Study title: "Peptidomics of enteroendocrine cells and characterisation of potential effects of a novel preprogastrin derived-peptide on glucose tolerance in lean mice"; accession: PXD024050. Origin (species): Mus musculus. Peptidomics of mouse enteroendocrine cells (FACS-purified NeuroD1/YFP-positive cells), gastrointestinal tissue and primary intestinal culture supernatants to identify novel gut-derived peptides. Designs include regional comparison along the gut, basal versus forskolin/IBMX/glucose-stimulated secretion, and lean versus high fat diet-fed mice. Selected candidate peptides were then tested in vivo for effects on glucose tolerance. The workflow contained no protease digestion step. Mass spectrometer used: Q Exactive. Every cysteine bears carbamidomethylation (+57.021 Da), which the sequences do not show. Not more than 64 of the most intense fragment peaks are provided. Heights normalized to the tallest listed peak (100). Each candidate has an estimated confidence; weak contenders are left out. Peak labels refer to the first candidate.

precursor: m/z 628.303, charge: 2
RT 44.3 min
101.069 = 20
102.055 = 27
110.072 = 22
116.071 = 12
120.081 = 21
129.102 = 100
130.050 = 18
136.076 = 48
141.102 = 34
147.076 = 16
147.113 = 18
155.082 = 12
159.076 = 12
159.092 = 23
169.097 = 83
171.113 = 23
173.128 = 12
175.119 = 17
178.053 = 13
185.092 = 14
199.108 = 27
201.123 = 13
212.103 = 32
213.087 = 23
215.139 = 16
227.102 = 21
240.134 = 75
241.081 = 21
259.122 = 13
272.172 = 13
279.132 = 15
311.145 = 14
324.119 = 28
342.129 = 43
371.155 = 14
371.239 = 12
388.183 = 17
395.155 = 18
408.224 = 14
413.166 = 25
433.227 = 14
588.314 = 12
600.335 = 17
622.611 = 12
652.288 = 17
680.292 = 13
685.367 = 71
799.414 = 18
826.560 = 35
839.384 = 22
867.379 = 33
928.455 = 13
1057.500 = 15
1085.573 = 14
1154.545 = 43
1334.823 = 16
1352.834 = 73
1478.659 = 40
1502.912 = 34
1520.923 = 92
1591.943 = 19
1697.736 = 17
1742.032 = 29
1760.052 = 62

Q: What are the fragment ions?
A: y1+ = 147.11, y5+ = 588.31, y6+ = 685.37, y7+ = 799.41, y8+ = 928.46, y9+ = 1057.50, y10+ = 1154.55, b2+ = 199.11, y1-H2O+ = 129.10, y2-NH3+ = 201.12, a2+ = 171.11, immonium E = 102.06, immonium W = 159.09

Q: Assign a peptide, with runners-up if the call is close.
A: TPEENPPSWAK, probability 99%

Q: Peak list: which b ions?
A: b2.

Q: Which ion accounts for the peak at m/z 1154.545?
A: m/z: 1154.545 | Ion: y10+ | Description: the last 10 residues (PEENPPSWAK), charge 1+

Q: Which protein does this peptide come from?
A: Jupiter microtubule associated homolog 1 (Jpt1, P97825), residues 54 to 64.